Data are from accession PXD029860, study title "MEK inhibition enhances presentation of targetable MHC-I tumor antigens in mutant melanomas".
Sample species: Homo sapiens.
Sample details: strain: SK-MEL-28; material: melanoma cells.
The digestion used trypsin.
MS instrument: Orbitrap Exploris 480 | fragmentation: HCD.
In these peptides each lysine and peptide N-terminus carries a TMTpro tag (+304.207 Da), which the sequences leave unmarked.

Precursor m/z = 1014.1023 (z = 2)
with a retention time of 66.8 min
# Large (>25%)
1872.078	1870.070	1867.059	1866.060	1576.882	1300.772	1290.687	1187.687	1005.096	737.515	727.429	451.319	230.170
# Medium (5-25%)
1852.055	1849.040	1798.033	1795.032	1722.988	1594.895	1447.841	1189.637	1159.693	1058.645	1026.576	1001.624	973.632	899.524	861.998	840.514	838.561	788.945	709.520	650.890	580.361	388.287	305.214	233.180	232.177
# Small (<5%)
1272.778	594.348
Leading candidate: KTYGEIFEK
Probability correct: 99%
Lower-ranked matches: nothing close
Modified residues: only the fixed ones; Formula: C76[13C]21H154N14[15N]6O25; Theoretical neutral mass: 2026.1921 Da; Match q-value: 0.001; Protein match: NADH dehydrogenase [ubiquinone] 1 subunit C2 (NDUFC2, O95298); Location: 106-114; Organism: Homo sapiens; Stretches of unproven order: none
Fragment annotation: 305.214 = cleaved tag | 451.319 = y1 | 580.361 = y2 | 594.348 = b5++ | 650.890 = b6++ | 709.520 = a1 | 727.429 = y3 | 737.515 = b1 | 788.945 = b8++ | 838.561 = b2 | 840.514 = y4 | 973.632 = a3 | 1001.624 = b3 | 1005.096 = p-H2O++ | 1026.576 = y6 | 1058.645 = b4 | 1159.693 = a5 | 1187.687 = b5 | 1189.637 = y7 | 1272.778 = a6 | 1290.687 = y8 | 1300.772 = b6 | 1447.841 = b7 | 1576.882 = b8